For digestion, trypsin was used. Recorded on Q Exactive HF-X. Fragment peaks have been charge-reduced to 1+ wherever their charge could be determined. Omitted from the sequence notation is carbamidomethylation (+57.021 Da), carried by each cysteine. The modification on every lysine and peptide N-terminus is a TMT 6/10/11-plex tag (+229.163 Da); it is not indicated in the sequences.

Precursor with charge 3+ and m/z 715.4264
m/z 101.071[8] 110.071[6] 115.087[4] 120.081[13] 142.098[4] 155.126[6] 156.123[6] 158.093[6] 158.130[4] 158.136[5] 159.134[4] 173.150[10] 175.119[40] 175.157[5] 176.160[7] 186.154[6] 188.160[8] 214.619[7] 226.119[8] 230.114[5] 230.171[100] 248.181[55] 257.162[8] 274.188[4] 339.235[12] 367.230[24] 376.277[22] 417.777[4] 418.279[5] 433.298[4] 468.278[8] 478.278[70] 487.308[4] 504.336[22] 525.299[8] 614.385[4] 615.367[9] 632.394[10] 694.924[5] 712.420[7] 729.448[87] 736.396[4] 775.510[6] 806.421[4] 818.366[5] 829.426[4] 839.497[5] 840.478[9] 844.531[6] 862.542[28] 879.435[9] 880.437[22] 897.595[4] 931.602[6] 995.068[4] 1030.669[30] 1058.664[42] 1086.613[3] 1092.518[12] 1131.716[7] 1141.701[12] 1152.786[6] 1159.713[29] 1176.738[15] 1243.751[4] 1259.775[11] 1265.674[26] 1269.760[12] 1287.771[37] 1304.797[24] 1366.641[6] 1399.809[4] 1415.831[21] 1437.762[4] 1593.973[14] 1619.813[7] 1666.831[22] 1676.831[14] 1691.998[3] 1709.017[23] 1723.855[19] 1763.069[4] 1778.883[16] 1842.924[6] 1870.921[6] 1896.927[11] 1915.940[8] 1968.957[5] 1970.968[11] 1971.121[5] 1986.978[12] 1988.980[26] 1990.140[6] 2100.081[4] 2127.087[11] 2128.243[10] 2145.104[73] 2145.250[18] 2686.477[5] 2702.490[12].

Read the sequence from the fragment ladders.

In neutral form, the 3+ precursor at m/z 715.4264 has a mass of 2143.257 Da.

Here is the y series, read from the C-terminus and starting from water plus a proton (19.018):
y1 376.277: +357.259 = K(+229.16)
y2 504.336: +128.059 = Q
y3 632.394: +128.058 = Q
y4 729.448: +97.054 = P
y ion 1086.613: +357.165 = a gap of unknown composition
Between the last y ion and the whole peptide (MH+): 1057.65 = a gap of unknown composition

In the b series, reading runs from the N-terminus and begins at a proton (1.007):
b ion 775.510: +774.503 = a gap of unknown composition
b ion 862.542: +87.032 = S
b ion 1058.664: +196.122 = a gap, perhaps P + V
b ion 1159.713: +101.049 = T
b ion 1287.771: +128.058 = Q
b ion 1415.831: +128.060 = Q

Together the steps give [gap 774.503]S[gap 196.122]TQQPQQK, with each open stretch written as its mass.

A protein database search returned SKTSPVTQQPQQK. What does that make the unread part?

The gap of 774.503 is [TMT6plex]-SK[TMT6plex]T, calculated 774.501.
The gap of 196.122 is PV, calculated 196.121.
Peptide mass: 2143.257 Da (calculated).

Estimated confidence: 99%
What each peak is: 376.277 -> y1 | 504.336 -> y2 | 632.394 -> y3 | 729.448 -> y4 | 1086.613 -> y7 | 775.510 -> b3 | 862.542 -> b4 | 1058.664 -> b6 | 1159.713 -> b7 | 1287.771 -> b8 | 1415.831 -> b9 | 487.308 -> y2-NH3 | 614.385 -> y3-H2O | 615.367 -> y3-NH3 | 712.420 -> y4-NH3 | 840.478 -> y5-NH3 | 844.531 -> b4-H2O | 1141.701 -> b7-H2O | 1269.760 -> b8-H2O | 1030.669 -> a6 | 1131.716 -> a7 | 1259.775 -> a8 | 101.071 -> immonium Q | 230.171 -> cleaved tag